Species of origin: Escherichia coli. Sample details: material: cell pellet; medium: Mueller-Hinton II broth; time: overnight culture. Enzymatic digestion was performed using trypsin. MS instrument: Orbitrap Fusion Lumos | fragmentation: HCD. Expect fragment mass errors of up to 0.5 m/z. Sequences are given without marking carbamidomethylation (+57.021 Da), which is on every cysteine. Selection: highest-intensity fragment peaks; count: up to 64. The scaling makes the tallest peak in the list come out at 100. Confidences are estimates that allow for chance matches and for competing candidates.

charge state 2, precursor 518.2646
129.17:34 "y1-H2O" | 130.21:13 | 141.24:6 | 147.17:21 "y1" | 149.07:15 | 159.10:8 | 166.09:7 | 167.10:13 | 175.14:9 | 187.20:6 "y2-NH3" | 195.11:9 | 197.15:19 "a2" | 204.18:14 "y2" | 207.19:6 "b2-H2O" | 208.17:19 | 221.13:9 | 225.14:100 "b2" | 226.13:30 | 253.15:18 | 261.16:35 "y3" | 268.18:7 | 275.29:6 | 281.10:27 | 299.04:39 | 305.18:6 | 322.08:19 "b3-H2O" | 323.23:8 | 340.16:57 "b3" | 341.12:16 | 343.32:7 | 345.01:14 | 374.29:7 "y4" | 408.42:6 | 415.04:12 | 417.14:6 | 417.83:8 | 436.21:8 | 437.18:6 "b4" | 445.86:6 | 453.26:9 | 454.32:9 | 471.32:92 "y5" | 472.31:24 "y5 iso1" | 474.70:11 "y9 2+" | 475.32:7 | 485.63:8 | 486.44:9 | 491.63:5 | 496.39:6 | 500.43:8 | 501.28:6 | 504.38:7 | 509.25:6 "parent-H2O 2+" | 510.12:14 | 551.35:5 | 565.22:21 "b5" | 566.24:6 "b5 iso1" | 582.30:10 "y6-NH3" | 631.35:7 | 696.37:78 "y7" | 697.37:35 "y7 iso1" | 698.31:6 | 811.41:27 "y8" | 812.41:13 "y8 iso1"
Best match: SHDPQPLGGK - 0.99
Mods: none; Chemical formula: C44H70N14O15; Matched intensity: 60%; Cleavages seen: 9 of 9; Protein's organism: Escherichia coli; Order taken from the database: none